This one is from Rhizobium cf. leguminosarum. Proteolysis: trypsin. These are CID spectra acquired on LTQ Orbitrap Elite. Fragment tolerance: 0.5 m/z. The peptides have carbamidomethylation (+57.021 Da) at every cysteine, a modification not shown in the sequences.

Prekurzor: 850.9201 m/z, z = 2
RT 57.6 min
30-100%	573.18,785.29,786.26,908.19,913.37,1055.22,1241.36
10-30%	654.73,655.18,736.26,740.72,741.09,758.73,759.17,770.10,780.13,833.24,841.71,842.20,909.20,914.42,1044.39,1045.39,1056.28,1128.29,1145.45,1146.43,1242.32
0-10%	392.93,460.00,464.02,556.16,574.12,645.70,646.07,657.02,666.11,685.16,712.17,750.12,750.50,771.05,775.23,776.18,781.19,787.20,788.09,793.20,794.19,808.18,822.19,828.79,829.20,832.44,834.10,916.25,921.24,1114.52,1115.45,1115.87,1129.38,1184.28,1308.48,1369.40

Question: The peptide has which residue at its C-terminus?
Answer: Residue: arginine (R).

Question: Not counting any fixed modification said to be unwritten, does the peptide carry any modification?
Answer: Negative.

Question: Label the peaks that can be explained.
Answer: 460.00 [y4], 573.18 [y5 +L], 785.29 [y7 +PD], 913.37 [y8 +K], 1044.39 [y9 +M], 1145.45 [y10 +T], 1308.48 [y11 +Y], 654.73 [y11++], 712.17 [y12++ +D], 740.72 [y13++ +G], 822.19 [y14++ +Y], 392.93 [b4], 657.02 [b6 +YT], 788.09 [b7 +M], 916.25 [b8 +K], 1128.29 [b10 +PD], 1241.36 [b11 +L], 645.70 [y11-H2O++], 770.10 [b7-H2O], 841.71 [p-H2O++], 574.12 [y5 isotope], 771.05 [b7-H2O isotope], 786.26 [y7 isotope], 914.42 [y8 isotope], 1045.39 [y9 isotope], 1129.38 [b10 isotope], 1146.43 [y10 isotope], 1242.32 [b11 isotope]

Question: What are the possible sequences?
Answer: GYGDYTMKPDLATLR, probability 99%

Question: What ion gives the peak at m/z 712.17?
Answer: m/z 712.17 corresponds to y12++, i.e. the last 12 residues (DYTMKPDLATLR), charge 2+.